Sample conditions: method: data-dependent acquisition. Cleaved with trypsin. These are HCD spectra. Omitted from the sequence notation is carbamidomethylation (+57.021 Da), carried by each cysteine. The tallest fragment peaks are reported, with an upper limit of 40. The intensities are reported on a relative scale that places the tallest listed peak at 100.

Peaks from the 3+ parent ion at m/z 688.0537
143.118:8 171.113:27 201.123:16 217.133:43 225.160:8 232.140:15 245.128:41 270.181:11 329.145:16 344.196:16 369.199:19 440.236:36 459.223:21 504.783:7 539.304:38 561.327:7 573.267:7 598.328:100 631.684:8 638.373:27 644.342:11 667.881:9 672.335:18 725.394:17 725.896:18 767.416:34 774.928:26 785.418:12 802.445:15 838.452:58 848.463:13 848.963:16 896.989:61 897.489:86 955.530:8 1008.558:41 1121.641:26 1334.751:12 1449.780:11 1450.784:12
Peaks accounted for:
232.140	y2 +GR
369.199	y3 +H
440.236	y4 +A
539.304	y5 +V
638.373	y6 +V
767.416	y7 +E
838.452	y8 +A
1008.558	y9 +K(+42.01)
504.783	y9²⁺
1121.641	y10 +I
561.327	y10²⁺
1334.751	y13 +GGV
667.881	y13²⁺
1449.780	y14 +D
725.394	y14²⁺
774.928	y15²⁺ +V
848.463	y16²⁺ +F
896.989	y17²⁺ +P
598.328	y17³⁺
171.113	b2 +IG
270.181	b3 +V
785.418	b8
143.118	a2
217.133	int PF-CO
245.128	int PF
329.145	int VDGG
344.196	int VPF
459.223	int PFVD
573.267	int PFVDGG
725.896	y14²⁺+i
848.963	y16²⁺+i
897.489	y17²⁺+i
1450.784	y14+i
ID: IGVPFVDGGVIK(+42.01)AEVVAHGR
Chance of being right: 90%
Mods: acetylation on K12
Elemental formula: C94H152N26O26
Monoisotopic mass: 2061.1371 Da
Precursor error: +1.0 ppm
Cleavages seen: 16 of 19